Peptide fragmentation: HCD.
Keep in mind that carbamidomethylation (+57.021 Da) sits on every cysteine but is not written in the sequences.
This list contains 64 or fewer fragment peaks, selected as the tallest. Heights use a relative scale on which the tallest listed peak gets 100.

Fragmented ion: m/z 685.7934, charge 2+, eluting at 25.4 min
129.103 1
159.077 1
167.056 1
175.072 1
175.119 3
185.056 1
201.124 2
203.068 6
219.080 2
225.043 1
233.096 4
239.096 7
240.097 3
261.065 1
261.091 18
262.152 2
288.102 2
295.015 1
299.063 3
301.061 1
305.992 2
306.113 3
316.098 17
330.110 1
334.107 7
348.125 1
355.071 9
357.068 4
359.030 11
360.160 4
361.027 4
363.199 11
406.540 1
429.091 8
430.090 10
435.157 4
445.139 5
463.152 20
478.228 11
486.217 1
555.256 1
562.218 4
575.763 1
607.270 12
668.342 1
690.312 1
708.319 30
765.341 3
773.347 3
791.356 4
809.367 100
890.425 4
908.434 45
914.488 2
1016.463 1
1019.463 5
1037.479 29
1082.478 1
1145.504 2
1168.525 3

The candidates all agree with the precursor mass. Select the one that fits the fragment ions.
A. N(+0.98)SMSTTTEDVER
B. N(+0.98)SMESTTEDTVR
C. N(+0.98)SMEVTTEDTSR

N(+0.98)SMEVTTEDTSR, listed as C.

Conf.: high
Fragment matches:
- 175.119: y1
- 262.152: y2
- 363.199: y3
- 478.228: y4
- 607.270: y5
- 708.319: y6
- 809.367: y7
- 908.434: y8
- 1037.479: y9
- 1168.525: y10
- 203.068: b2
- 334.107: b3
- 463.152: b4
- 562.218: b5
- 690.312: y6-18
- 791.356: y7-18
- 890.425: y8-18
- 1019.463: y9-18
- 575.763: y10-18^2
- 185.056: b2-18
- 316.098: b3-18
- 445.139: b4-18
- 175.072: a2
- 306.113: a3
- 435.157: a4
- 201.124: internal-VT
- 219.080: internal-SM
- 233.096: internal-ME-28
- 261.091: internal-ME
- 348.125: internal-SME
- 360.160: internal-MEV